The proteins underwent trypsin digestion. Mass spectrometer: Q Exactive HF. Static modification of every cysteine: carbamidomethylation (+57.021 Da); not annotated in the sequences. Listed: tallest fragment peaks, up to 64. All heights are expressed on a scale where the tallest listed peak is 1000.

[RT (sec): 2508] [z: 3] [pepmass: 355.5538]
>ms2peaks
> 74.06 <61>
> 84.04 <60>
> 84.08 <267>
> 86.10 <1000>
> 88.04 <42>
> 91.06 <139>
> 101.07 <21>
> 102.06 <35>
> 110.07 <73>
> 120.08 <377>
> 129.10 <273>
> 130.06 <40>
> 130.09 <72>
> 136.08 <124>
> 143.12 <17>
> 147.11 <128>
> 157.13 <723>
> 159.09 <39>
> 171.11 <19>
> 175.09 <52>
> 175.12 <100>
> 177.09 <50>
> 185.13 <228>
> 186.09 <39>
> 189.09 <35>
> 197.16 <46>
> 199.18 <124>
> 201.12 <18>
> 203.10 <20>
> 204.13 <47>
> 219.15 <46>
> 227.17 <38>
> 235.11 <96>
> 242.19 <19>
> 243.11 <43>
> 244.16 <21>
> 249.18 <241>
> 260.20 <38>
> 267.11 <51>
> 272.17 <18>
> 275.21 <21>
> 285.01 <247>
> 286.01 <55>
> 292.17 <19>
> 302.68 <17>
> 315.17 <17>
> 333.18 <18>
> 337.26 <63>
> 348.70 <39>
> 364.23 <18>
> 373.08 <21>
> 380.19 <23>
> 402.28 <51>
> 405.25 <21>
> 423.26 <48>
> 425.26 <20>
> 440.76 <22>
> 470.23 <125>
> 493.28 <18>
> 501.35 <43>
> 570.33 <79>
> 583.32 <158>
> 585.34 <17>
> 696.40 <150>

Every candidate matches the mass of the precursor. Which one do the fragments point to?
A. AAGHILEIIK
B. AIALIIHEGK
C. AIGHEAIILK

B = AIALIIHEGK. For the b and y ions, the match counts are 3 for A, 12 for B and 5 for C.

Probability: 0.99
Peak identities:
y1++ 74.06
immonium E-H2O 84.04
immonium K-NH3 84.08
immonium L/I 86.10
immonium E 102.06
immonium H 110.07
y1-H2O 129.10
y1-NH3 130.09
y1 147.11
a2 157.13
b2 185.13
int(LI-CO) 199.18
y2 204.13
int(LI) 227.17
int(HE) 267.11
y5++ 292.17
y3-H2O 315.17
y3 333.18
y6++ 348.70
int(IIH) 364.23
int(IHE) 380.19
y7++ 405.25
y8++ 440.76
y4 470.23
int(IIHE) 493.28
y5 583.32
y6 696.40